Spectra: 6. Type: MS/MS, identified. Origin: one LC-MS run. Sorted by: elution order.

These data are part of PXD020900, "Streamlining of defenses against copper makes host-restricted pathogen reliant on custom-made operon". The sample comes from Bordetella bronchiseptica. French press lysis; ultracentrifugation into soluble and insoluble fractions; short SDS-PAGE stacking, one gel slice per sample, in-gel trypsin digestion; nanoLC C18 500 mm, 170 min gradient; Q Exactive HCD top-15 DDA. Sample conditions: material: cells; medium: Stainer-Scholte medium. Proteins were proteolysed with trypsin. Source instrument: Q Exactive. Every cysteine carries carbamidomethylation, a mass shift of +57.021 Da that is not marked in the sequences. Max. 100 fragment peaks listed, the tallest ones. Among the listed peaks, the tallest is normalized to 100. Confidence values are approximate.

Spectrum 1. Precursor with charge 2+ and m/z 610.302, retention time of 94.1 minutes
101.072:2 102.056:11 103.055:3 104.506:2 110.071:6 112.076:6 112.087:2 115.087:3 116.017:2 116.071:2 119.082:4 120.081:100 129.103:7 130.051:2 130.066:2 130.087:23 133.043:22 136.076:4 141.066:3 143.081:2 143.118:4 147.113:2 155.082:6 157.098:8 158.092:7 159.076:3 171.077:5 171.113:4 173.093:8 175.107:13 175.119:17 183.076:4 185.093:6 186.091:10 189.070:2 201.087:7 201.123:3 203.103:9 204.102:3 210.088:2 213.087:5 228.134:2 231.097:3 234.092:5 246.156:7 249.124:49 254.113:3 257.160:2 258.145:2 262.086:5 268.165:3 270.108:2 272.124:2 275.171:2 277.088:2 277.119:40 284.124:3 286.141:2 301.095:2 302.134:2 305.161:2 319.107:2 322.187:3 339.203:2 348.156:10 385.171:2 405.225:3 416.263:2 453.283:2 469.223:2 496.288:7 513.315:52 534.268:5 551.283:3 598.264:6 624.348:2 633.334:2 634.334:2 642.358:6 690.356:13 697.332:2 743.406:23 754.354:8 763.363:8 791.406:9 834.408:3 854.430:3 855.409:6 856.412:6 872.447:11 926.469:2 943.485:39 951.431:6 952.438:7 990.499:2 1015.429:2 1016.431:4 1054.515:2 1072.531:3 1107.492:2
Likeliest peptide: FEAETEPGLAR [confident]
Mods: none
Protein's organism: Bordetella bronchiseptica
Ion assignments: 102.06: Imm-E, 112.09: Imm-R-NH3, 120.08: Imm-F, 143.12: GL-CO internal, 155.08: PG internal, 158.09: y1-NH3, 171.11: GL internal, 173.09: EA-CO internal, 175.12: y1, 183.08: EA-H2O internal, 201.09: EA internal, 213.09: ET-H2O internal, 231.10: ET internal, 246.16: y2, 249.12: a2, 257.16: y5++, 268.17: PGL internal, 277.12: b2, 284.12: EPG internal, 302.13: AET internal, 339.20: PGLA internal, 348.16: b3, 385.17: TEPG internal, 416.26: y4, 496.29: y5-NH3, 513.32: y5, 624.35: y6-H2O, 642.36: y6, 743.41: y7, 872.45: y8, 943.49: y9, 1054.52: y10-H2O, 1072.53: y10
Another precursor seems to contribute: TTCTGVEM(+15.99)FR [z=2] - 203.10: b2, 322.19: y2, 469.22: y3, 598.26: y4, 697.33: y5, 754.35: y6, 855.41: y7, 1015.43: y8

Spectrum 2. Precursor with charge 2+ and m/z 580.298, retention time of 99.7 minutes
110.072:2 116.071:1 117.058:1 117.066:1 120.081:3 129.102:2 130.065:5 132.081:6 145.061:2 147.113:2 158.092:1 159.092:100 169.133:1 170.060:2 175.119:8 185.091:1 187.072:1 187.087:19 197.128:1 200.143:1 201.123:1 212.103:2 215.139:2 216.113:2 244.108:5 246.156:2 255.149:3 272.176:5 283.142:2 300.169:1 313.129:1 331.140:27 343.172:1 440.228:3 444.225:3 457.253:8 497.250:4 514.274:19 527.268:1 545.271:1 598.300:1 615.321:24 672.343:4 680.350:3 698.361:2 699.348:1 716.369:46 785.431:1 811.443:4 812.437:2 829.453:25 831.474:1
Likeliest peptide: SGWLTTGPNAR [confident]
Mods: none
Protein's organism: Bordetella bronchiseptica
Ion assignments: 117.07: a2, 145.06: b2, 158.09: y1-NH3, 159.09: Imm-W, 175.12: y1, 197.13: LT-H2O internal, 212.10: PN internal, 215.14: LT internal, 216.11: GW-CO internal, 244.11: GW internal, 246.16: y2, 272.18: WL-CO internal, 283.14: PNA internal, 300.17: WL internal, 313.13: b3-H2O, 331.14: b3, 343.17: y3-NH3, 440.23: y4-NH3, 444.23: b4, 457.25: y4, 497.25: y5-NH3, 514.27: y5, 545.27: b5, 598.30: y6-NH3, 615.32: y6, 698.36: y7-H2O, 699.35: y7-NH3, 716.37: y7, 811.44: y8-H2O, 829.45: y8

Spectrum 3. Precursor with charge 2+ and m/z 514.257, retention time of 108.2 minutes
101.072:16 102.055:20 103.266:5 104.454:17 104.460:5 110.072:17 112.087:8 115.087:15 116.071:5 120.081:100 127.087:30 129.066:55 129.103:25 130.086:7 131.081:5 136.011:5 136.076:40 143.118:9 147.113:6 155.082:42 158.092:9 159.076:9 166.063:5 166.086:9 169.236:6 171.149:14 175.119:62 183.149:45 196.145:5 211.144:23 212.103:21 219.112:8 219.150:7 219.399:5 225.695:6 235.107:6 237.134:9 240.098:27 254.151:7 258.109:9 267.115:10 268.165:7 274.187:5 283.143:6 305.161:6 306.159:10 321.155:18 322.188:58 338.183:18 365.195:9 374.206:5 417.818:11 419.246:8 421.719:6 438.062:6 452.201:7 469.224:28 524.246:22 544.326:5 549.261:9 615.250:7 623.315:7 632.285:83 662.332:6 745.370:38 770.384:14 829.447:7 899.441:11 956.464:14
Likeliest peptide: AGGPLYMYR [confident]
Mods: none
Protein's organism: Bordetella bronchiseptica
Ion assignments: 101.07: a2, 112.09: Imm-R-NH3, 129.07: b2, 136.08: Imm-Y, 158.09: a3, 175.12: y1, 212.10: GGP internal, 268.17: GPL internal, 283.14: b4, 321.16: y2-NH3, 338.18: y2, 374.21: PLY internal, 421.72: y6++, 452.20: y3-NH3, 469.22: y3, 632.29: y4, 745.37: y5, 899.44: y7, 956.46: y8

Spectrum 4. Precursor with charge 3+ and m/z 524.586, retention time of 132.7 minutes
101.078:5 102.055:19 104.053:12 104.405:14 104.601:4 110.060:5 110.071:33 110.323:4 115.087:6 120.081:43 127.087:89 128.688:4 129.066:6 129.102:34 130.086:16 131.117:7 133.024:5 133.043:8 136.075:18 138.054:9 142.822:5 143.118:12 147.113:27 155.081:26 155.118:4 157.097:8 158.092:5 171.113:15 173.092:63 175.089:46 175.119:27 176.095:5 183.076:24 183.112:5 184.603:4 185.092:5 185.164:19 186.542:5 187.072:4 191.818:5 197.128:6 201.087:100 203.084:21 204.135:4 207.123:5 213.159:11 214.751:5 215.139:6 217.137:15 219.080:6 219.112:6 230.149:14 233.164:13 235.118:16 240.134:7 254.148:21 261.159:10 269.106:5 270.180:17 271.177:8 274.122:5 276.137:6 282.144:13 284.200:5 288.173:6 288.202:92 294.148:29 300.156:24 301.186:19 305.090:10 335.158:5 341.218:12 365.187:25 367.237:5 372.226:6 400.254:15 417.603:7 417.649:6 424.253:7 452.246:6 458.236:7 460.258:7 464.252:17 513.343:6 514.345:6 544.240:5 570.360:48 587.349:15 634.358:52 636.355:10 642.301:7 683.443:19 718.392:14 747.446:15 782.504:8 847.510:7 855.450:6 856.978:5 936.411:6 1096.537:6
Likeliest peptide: AMICGSPHMLADIR [confident]
Mods: only the fixed ones
Protein's organism: Bordetella bronchiseptica
Ion assignments: 104.05: Imm-M, 110.07: Imm-H, 133.04: Imm-C(cam), 158.09: y1-NH3, 175.09: a2, 175.12: y1, 176.10: a2 isotope, 203.08: b2, 271.18: y2-NH3, 288.17: a3, 288.20: y2, 587.35: y5, 718.39: y6, 855.45: y7
Another precursor seems to contribute: EAVLGLVAM(+15.99)K [z=2] - 147.11: y1, 201.09: b2, 294.15: y2, 300.16: b3, 365.19: y3, 464.25: y4, 634.36: y6, 747.45: y7

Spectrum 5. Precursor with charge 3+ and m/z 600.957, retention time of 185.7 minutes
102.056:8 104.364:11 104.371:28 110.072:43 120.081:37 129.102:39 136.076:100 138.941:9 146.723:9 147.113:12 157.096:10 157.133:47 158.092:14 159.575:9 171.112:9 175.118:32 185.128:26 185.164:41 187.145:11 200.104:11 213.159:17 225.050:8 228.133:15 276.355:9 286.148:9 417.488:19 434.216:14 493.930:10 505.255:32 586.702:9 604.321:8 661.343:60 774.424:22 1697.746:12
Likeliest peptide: LAEGSYDQYLGVAMAGR [probable]
Mods: none
Protein's organism: Bordetella bronchiseptica
Ion assignments: 102.06: Imm-E, 129.10: GV-CO internal, 136.08: Imm-Y, 157.10: GV internal, 157.13: a2, 158.09: y1-NH3, 171.11: LG internal, 175.12: y1, 185.13: b2, 228.13: GVA internal, 286.15: y3-NH3, 434.22: y4, 505.26: y5, 604.32: y6, 661.34: y7, 774.42: y8

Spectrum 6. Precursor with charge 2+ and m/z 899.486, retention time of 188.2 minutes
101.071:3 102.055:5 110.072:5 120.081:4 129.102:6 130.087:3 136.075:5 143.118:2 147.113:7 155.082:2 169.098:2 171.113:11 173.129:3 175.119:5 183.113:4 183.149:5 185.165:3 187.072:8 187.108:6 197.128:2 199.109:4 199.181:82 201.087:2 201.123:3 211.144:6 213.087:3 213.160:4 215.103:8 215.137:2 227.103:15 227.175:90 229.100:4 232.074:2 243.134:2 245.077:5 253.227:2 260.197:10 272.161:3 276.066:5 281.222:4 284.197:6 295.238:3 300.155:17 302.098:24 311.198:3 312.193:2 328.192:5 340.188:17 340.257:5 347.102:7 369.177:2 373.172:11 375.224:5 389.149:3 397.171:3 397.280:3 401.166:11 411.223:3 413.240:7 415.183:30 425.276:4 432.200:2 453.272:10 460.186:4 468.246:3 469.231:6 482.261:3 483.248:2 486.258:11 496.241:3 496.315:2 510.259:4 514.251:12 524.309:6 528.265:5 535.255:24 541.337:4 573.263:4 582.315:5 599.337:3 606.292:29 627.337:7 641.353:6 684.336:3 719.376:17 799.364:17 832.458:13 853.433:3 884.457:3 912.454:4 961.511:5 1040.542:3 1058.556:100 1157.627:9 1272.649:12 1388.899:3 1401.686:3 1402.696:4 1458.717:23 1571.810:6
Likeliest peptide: LLIGEDVPELLACDLK [confident]
Mods: only the fixed ones
Protein's organism: Bordetella bronchiseptica
Ion assignments: 102.06: Imm-E, 129.10: y1-H2O, 130.09: y1-NH3, 143.12: IG-CO internal, 147.11: y1, 171.11: IG internal, 187.07: GE internal, 187.11: DV-CO internal, 197.13: VP internal, 199.11: PE-CO internal, 199.18: a2, 215.10: DV internal, 215.14: EL-CO internal, 227.10: PE internal, 227.18: b2, 232.07: AC internal, 243.13: EL internal, 245.08: ED internal, 260.20: y2, 276.07: CD internal, 284.20: LIG internal, 300.16: IGE internal, 302.10: GED internal, 340.19: PEL internal, 340.26: b3, 347.10: ACD internal, 375.22: y3, 389.15: CDL internal, 397.28: b4, 401.17: GEDV internal, 413.24: LIGE internal, 415.18: IGED internal, 453.27: PELL internal, 460.19: LACD internal, 524.31: PELLA internal, 535.26: y4, 606.29: y5, 641.35: b6, 684.34: PELLAC internal, 719.38: y6, 832.46: y7, 961.51: y8, 1040.54: y9-H2O, 1058.56: y9, 1157.63: y10, 1272.65: y11, 1401.69: y12, 1402.70: y12 isotope, 1458.72: y13, 1571.81: y14